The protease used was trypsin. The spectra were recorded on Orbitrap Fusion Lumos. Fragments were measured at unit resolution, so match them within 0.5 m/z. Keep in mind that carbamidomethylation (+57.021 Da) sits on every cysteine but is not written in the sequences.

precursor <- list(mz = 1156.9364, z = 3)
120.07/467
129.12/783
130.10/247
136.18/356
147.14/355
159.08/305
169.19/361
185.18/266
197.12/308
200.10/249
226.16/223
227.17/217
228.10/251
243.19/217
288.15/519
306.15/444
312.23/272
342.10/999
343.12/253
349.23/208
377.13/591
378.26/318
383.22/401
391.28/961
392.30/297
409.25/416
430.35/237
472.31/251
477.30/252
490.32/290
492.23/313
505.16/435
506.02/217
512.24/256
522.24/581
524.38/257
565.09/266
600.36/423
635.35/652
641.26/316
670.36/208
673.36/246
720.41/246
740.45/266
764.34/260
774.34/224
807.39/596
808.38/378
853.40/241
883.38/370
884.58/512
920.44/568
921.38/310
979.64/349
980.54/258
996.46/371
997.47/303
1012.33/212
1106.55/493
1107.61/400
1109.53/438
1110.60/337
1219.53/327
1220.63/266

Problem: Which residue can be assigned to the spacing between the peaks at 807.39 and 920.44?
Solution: Measured gap 113.05 versus residue mass 113.08: a match to leucine or isoleucine (L/I).

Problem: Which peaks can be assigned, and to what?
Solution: Imm-F 120.07, y1-H2O 129.12, y1 147.14, b3-H2O 288.15, b3 306.15, b4 377.13, y3 391.28, y3 M+1 392.30, b5-H2O 472.31, b5 490.32, y4 492.23, y6 720.41, y7 807.39, y7 M+1 808.38, y14^2+ 853.40, b9 883.38, y8 920.44, y8 M+1 921.38, b10 996.46, y9 1106.55, y9 M+1 1107.61, b11 1109.53, b11 M+1 1110.60, y10 1219.53, y10 M+1 1220.63

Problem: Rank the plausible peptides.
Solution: {"ASFALQGAHLLSWKPVGEEEVLWLSNNTPFK": 0.99}

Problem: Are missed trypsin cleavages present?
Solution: None.

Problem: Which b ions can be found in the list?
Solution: b3, b4, b5, b9, b10 and b11.